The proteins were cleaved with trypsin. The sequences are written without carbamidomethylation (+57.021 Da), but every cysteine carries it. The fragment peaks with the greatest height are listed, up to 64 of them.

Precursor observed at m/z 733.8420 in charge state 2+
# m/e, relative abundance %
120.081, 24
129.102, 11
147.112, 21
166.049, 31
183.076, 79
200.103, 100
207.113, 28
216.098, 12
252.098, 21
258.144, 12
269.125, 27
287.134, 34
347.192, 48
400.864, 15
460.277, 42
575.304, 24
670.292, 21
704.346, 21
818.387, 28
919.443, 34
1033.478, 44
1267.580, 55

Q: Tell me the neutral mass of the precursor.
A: 1465.669 Da, calculated as (m/z − 1.00728) × 2.

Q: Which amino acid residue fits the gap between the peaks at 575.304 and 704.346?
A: It works out to 129.042, which fits glutamate (E) (residue mass 129.043).

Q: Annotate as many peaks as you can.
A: y1 (147.112), y3 (347.192), y4 (460.277), y5 (575.304), y6 (704.346), y7 (818.387), y8 (919.443), y9 (1033.478), y11 (1267.580), b2 (200.103), b3 (287.134), y1-H2O (129.102), y2-H2O (258.144), b2-NH3 (183.076), b3-H2O (269.125), int. QS (216.098), immonium F (120.081)

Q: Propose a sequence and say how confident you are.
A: AQSFNTNEDIAEK (99%)

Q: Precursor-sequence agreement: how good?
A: From the calculated m/z, 733.8415, an error of +0.6 ppm follows.

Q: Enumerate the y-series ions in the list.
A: y1, y3, y4, y5, y6, y7, y8, y9 and y11.